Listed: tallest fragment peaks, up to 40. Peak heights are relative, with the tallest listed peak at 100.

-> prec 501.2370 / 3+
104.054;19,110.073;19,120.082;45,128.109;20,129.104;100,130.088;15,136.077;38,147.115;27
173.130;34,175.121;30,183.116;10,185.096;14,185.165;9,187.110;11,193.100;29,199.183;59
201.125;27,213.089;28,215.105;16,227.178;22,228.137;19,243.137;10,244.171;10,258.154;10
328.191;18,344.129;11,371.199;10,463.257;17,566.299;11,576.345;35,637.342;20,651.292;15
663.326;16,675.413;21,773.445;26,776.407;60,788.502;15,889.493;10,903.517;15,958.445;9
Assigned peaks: 129.104 is y1-H2O; 136.077 is imm(Y); 173.130 is a2; 147.115 is y1; 201.125 is b2; 104.054 is imm(M); 651.292 is y10^2; 130.088 is y1-NH3; 344.129 is internal-PDM; 183.116 is b2-H2O; 958.445 is y7
ID: VTPDMMEEMYKK (45%)
Neutral mass: 1500.689 Da

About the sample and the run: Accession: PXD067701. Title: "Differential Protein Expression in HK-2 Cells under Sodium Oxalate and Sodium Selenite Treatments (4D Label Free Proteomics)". The sample was sourced from Homo sapiens. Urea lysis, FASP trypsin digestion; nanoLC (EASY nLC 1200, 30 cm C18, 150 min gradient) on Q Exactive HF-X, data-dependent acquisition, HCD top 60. Peptides were produced with trypsin as the protease. Acquired with HCD fragmentation.